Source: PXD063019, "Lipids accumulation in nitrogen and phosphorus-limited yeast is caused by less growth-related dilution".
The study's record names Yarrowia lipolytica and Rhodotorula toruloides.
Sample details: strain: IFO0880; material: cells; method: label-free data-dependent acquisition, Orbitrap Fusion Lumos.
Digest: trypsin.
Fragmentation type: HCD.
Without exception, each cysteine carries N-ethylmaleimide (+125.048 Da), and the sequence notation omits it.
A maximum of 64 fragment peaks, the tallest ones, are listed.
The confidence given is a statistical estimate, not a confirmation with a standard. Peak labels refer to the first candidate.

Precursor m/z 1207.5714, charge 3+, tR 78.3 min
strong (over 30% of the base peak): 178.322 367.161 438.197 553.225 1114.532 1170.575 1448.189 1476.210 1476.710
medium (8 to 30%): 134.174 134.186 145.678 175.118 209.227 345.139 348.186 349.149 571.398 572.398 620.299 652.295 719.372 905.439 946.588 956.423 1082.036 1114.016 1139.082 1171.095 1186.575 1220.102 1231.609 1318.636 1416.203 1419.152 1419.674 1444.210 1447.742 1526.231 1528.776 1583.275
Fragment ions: 348.19 = y4 | 620.30 = y7 +SNA | 719.37 = y8 +V | 905.44 = y9 +W | 1231.61 = y12 +PTQ | 1318.64 = y13 +S | 1528.78 = y15 +PL | 1114.02 = y21++ | 1170.58 = y22++ +L | 1220.10 = y23++ +V | 1476.21 = y28++ | 1583.28 = y30++ +DV | 1082.04 = y21-CH4SO++ | 1444.21 = y28-CH4SO++ | 367.16 = b4-H2O | 438.20 = b5-H2O | 553.23 = b6-H2O | 652.30 = b7-H2O | 1186.58 = b23-H2O++ | 345.14 = TGAD internal | 1476.71 = y28++ M+1
What it could be:
1. EPTGADVGGPDWVLGQQTHM[+15.9949]PLSPTQWVSNASGGK: 0.90
Mods: oxidation on M20
Elemental formula: C157H238N44O53S
Monoisotopic mass: 3619.7002 Da
Precursor error: -2.2 ppm
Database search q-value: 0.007
Species: Rhodotorula toruloides
Precursor neutral mass: 3619.692 Da
Order not shown by the fragments: E1-A5, D6-V7, G8-W12, G15-M20, P21-L22, P24-Q26, S29-A31, S32-K35